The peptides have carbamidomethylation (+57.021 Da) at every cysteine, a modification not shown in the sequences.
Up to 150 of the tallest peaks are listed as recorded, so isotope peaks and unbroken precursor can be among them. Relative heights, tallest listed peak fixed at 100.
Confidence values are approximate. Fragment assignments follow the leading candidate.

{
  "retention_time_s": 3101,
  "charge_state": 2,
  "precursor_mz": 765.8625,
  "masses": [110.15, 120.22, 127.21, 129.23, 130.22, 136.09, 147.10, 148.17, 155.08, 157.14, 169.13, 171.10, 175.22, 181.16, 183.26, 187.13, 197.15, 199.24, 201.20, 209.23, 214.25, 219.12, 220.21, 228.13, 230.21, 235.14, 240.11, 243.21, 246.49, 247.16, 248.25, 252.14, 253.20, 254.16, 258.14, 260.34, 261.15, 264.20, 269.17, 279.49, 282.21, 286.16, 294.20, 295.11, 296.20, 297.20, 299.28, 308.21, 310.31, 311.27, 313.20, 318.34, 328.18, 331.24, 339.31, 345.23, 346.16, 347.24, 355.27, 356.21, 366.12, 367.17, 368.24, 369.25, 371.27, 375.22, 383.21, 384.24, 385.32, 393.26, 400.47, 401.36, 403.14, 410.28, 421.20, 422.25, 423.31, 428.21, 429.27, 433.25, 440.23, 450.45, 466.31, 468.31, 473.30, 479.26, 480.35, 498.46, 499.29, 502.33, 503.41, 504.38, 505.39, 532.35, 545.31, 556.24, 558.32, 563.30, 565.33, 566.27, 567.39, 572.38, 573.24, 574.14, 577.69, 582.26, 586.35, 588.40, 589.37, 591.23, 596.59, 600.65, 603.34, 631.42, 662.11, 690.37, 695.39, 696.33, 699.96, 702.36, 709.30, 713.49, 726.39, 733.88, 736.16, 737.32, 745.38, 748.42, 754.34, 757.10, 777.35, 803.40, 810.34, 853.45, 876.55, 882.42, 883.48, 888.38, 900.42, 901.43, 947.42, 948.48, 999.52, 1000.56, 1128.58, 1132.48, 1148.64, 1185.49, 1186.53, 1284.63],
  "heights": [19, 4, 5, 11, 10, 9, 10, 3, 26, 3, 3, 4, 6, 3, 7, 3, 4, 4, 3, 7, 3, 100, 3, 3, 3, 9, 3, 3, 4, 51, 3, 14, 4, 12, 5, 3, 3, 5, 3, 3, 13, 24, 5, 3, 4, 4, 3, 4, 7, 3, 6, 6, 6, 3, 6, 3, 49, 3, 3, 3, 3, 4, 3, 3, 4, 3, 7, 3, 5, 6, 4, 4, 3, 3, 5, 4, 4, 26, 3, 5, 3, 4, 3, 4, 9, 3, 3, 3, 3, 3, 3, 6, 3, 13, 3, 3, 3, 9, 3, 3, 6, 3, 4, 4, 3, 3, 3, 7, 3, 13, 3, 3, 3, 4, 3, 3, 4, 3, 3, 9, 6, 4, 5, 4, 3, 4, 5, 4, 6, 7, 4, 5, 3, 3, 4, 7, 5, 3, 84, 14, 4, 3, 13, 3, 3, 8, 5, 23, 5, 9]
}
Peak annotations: 147.10 -> y1 +K; 473.30 -> y3 +YY; 702.36 -> y5 +ND; 803.40 -> y6 +T; 900.42 -> y7 +P; 999.52 -> y8 +V; 1128.58 -> y9 +E; 1185.49 -> y10 +G; 1284.63 -> y11 +V; 247.16 -> b2 +M(ox)V; 346.16 -> b3 +V; 403.14 -> b4 +G; 532.35 -> b5 +E; 631.42 -> b6 +V; 129.23 -> y1-H2O; 882.42 -> y7-H2O; 328.18 -> b3-H2O; 219.12 -> a2; 375.22 -> a4; 136.09 -> immonium Y; 901.43 -> y7 M+1; 1000.56 -> y8 M+1; 1186.53 -> y10 M+1
Top hit: M(ox)VVGEVPTNDYYK
Confidence: near certain
Modifications: oxidation on M1 | Share of listed intensity explained: 41% | Backbone bonds with an ion: 9 of 12 | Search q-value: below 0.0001 | Source protein: Putative virion structural protein 25 (SPN3US_0258, G5DF01) | Protein positions: 489-501 | Taxon: Salmonella phage

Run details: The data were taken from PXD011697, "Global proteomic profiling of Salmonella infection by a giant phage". Sample from Salmonella phage SPN3US. Sample conditions: material: cells; medium: M9CA medium with glucose. The protease here was trypsin. Acquired on Orbitrap Fusion Lumos. Expect fragment mass errors of up to 0.5 m/z.